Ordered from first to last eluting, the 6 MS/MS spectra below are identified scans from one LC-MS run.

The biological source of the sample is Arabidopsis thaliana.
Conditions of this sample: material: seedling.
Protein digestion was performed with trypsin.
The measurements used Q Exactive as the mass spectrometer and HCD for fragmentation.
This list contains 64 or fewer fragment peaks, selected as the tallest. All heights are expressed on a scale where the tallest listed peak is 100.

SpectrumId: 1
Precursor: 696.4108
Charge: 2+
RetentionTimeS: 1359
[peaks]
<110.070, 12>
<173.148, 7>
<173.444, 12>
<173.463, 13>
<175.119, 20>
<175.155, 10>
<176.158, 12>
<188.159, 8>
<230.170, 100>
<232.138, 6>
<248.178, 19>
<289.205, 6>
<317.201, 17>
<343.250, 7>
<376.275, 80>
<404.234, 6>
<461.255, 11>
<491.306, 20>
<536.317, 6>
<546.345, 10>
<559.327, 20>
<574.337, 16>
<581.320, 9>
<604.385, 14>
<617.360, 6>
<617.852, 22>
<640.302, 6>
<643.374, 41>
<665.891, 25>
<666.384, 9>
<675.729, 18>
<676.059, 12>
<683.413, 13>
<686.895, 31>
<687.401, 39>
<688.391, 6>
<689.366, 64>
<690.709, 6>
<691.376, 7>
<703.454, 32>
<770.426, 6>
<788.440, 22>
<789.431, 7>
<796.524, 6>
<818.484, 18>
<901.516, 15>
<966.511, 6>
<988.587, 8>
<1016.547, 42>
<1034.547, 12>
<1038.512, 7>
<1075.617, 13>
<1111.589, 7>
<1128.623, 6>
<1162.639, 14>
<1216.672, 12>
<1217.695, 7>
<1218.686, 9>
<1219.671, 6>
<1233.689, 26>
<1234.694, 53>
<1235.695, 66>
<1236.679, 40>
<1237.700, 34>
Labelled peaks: y1 376.275, y2 491.306, y3 604.385, y4 703.454, y5 818.484, y7 988.587, y8 1075.617, b1 317.201, b2 404.234, b3 461.255, b4 574.337, b5 689.366, b6 788.440, b7 901.516, b8 1016.547, b6-H2O 770.426, a1 289.205, a4 546.345, precursor-H2O++ 687.401, whole tag 230.170
Shortlist: {"(tmt)-SSGIDVIDK(tmt)": "confident"}
Modifications: a TMT 6/10/11-plex tag on the N-terminus and a TMT 6/10/11-plex tag on K9 | Chemical formula: C55[13C]8H108N12[15N]2O20 | Backbone bonds with an ion: 8 of 8 | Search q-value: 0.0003 | Observed mass: 1390.807 Da

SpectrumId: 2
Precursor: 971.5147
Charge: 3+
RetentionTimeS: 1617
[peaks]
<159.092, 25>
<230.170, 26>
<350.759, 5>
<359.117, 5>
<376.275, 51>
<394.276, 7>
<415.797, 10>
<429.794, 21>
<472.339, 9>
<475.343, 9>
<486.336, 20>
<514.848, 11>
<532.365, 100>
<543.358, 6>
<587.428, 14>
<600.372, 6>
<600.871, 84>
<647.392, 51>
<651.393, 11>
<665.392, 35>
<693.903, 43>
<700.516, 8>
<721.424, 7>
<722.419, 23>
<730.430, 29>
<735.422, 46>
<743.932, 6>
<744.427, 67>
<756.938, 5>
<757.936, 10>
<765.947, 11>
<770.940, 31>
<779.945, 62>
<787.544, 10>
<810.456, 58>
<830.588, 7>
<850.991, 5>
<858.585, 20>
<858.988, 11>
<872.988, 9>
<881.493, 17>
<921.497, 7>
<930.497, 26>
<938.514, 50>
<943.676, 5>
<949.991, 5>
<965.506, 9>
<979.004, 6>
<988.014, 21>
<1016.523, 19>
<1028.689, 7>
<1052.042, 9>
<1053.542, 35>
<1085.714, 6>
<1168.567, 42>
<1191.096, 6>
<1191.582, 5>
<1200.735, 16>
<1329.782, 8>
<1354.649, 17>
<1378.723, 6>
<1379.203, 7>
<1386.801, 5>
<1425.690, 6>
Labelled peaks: y1 376.275, y2 475.343, y3 532.365, y4 647.392, y5 810.456, y6 881.493, y7 938.514, y8 1053.542, y9 1168.567, y10 1354.649, y11 1425.690, b1 587.428, b2 700.516, b2++ 350.759, b3 787.544, b3++ 394.276, b4 858.585, b4++ 429.794, b5++ 486.336, b6 1028.689, b6++ 514.848, b7 1085.714, b7++ 543.358, b8 1200.735, b8++ 600.871, b9 1329.782, b9++ 665.392, b10 1386.801, b10++ 693.903, b11++ 744.427, b12++ 779.945, b13++ 872.988, b14++ 930.497, b15++ 988.014, b16++ 1016.523, b17++ 1052.042, b19++ 1191.096, b11-H2O++ 735.422, b12-H2O++ 770.940, b15-H2O++ 979.004, a4 830.588, precursor-H2O+++ 965.506, internal GGDE 359.117, immonium W 159.092, whole tag 230.170
Shortlist: {"(tmt)-K(tmt)LSAIGGDEGTAWDDGAYDGVK(tmt)": "confident"}
Modifications: a TMT 6/10/11-plex tag on the N-terminus, a TMT 6/10/11-plex tag on K1 and a TMT 6/10/11-plex tag on K22 | Chemical formula: C120[13C]12H205N28[15N]3O42 | Backbone bonds with an ion: 21 of 21 | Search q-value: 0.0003 | Observed mass: 2911.522 Da

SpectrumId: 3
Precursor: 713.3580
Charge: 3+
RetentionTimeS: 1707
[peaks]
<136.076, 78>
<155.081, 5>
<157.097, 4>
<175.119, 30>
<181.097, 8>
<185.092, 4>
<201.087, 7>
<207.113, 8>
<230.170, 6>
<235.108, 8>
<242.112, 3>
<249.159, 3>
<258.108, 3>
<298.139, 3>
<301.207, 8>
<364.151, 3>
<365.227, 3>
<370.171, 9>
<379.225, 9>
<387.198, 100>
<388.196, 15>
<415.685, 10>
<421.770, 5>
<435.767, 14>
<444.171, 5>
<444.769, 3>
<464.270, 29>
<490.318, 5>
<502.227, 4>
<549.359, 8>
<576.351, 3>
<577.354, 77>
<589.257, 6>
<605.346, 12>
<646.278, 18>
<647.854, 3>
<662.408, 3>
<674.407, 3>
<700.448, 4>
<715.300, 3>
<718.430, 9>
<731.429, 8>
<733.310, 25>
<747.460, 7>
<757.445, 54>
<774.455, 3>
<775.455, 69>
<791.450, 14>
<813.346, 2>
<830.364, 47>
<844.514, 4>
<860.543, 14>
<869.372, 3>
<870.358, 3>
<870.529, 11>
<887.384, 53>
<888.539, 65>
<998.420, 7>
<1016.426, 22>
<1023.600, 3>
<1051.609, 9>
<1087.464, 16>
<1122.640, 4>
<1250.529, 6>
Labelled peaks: y1 175.119, y3 387.198, y4 502.227, y5 589.257, y6 646.278, y7 733.310, y8 830.364, y8++ 415.685, y9 887.384, y10 1016.426, y11 1087.464, y12 1250.529, b1 301.207, b2 464.270, b3 577.354, b4 674.407, b5 775.455, b6 888.539, b7 1051.609, b8 1122.640, y3-NH3 370.171, y7-H2O 715.300, y9-H2O 869.372, y9-NH3 870.358, y10-H2O 998.420, b5-H2O 757.445, b6-H2O 870.529, a3 549.359, a5 747.460, a6 860.543, a7 1023.600, internal GP 155.081, internal PS-CO 157.097, internal PS 185.092, internal AE 201.087, internal YA-CO 207.113, internal YA 235.108, internal GPS 242.112, internal AEG 258.108, internal YAE 364.151, internal PSGSD 444.171, immonium Y 136.076, whole tag 230.170
Shortlist: {"(tmt)-AYLPTLYAEGPSGSDPDR": "confident"}
Modifications: a TMT 6/10/11-plex tag on the N-terminus | Chemical formula: C92[13C]4H145N22[15N]O32 | Backbone bonds with an ion: 16 of 17 | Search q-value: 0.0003 | Observed mass: 2137.052 Da

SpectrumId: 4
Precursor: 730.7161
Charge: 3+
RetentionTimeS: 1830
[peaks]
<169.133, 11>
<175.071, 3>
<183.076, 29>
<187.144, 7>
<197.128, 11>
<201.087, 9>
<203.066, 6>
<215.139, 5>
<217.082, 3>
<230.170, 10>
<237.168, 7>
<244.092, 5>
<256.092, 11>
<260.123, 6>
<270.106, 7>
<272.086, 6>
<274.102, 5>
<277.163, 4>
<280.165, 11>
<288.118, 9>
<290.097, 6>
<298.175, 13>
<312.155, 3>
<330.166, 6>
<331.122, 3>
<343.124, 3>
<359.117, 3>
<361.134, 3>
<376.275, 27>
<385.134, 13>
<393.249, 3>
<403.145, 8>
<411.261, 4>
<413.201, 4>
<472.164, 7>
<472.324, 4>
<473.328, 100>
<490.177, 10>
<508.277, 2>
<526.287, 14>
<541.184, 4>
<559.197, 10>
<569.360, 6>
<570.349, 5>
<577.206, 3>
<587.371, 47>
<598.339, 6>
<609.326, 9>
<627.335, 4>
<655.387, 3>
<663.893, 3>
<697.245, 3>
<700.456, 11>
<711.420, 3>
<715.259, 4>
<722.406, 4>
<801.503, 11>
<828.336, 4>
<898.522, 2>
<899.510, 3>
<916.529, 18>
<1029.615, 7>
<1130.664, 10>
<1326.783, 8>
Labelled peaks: y1 376.275, y2 473.328, y2++ 237.168, y3 587.371, y4 700.456, b2 201.087, b3 288.118, b4 403.145, b5 490.177, y3-H2O 569.360, y3-NH3 570.349, b2-H2O 183.076, b3-H2O 270.106, b4-H2O 385.134, b5-H2O 472.164, a3 260.123, internal PV-CO 169.133, internal SS 175.071, internal TL-CO 187.144, internal PV 197.128, internal SD 203.066, internal TL 215.139, internal ASD-H2O 256.092, internal SDS-H2O 272.086, internal ASD 274.102, internal SLP-H2O 280.165, internal SDS 290.097, internal SLP 298.175, internal TLD-H2O 312.155, internal TLD 330.166, internal ASDS 361.134, internal LPVT 411.261, internal PVTLD 526.287, whole tag 230.170
Shortlist: {"(ac)-SASDSTSSLPVTLDSINPK(tmt)": "fairly confident"}
Modifications: acetylation on the N-terminus and a TMT 6/10/11-plex tag on K19 | Chemical formula: C90[13C]4H157N22[15N]O36 | Backbone bonds with an ion: 8 of 18 | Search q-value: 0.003 | Observed mass: 2189.126 Da

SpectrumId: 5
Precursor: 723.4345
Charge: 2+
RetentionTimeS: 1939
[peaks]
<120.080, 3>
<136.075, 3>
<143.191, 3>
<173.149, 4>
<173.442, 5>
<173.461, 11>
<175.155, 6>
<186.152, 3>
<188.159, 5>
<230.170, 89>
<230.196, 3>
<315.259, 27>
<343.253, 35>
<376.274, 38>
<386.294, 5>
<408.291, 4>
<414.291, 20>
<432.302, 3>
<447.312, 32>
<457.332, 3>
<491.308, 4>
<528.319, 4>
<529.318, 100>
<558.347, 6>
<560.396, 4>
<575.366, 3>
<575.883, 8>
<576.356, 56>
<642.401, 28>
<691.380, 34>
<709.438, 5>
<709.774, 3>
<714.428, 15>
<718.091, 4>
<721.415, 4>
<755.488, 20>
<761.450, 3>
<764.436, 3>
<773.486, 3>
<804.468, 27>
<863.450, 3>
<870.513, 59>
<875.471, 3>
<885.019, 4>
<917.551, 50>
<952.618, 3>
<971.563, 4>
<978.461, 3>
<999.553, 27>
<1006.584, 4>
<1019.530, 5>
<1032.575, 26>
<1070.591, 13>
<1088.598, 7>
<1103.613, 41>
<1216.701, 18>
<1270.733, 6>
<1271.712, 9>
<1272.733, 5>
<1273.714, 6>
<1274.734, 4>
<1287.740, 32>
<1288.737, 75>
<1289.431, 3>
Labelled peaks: y1 376.274, y2 447.312, y3 576.356, y4 691.380, y5 804.468, y6 917.551, y7 1032.575, y8 1103.613, b1 343.253, b2 414.291, b3 529.318, b4 642.401, b5 755.488, b6 870.513, b7 999.553, b8 1070.591, y3-H2O 558.347, a1 315.259, a2 386.294, a7 971.563, precursor-H2O++ 714.428, whole tag 230.170
Shortlist: {"(tmt)-LADLLDEAK(tmt)": "confident"}
Modifications: a TMT 6/10/11-plex tag on the N-terminus and a TMT 6/10/11-plex tag on K9 | Chemical formula: C59[13C]8H114N12[15N]2O20 | Backbone bonds with an ion: 8 of 8 | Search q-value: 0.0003 | Observed mass: 1444.854 Da

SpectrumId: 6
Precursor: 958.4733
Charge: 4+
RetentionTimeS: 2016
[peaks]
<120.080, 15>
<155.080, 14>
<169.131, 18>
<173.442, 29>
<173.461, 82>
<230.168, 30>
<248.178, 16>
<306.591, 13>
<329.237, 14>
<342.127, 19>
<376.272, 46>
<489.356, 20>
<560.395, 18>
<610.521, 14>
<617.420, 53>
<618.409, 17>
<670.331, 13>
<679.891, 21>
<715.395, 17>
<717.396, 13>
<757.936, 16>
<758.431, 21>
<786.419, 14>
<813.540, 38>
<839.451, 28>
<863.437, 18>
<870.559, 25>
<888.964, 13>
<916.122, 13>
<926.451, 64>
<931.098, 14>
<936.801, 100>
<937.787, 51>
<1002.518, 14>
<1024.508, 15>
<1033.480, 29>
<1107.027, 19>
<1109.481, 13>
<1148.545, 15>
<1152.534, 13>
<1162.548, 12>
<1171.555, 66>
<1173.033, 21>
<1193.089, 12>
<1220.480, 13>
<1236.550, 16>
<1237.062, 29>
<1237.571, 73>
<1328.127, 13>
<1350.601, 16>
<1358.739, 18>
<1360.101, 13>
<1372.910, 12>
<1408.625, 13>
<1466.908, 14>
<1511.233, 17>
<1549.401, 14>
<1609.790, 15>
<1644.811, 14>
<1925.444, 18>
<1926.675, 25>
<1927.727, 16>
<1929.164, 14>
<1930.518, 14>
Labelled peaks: y1 376.272, y2 489.356, y3 560.395, y4 617.420, y6 813.540, y7 870.559, y11 1358.739, y11++ 679.891, b1 329.237, b4 715.395, b11++ 888.964, b14++ 1107.027, b15++ 1171.555, b16++ 1237.062, b13-H2O++ 1024.508, b15-H2O++ 1162.548, internal PDE 342.127, immonium F 120.080, whole tag 230.168, b16++ M+1 1237.571
Shortlist: {"(tmt)-VWAEAPDEK(tmt)YEC(cam)EFEMPEDFGPVGAIK(tmt)": "fairly confident"}
Modifications: a TMT 6/10/11-plex tag on the N-terminus, a TMT 6/10/11-plex tag on K9, carbamidomethylation on C12 and a TMT 6/10/11-plex tag on K27 | Chemical formula: C166[13C]12H263N34[15N]3O52S2 | Backbone bonds with an ion: 12 of 26 | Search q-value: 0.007 | Observed mass: 3829.864 Da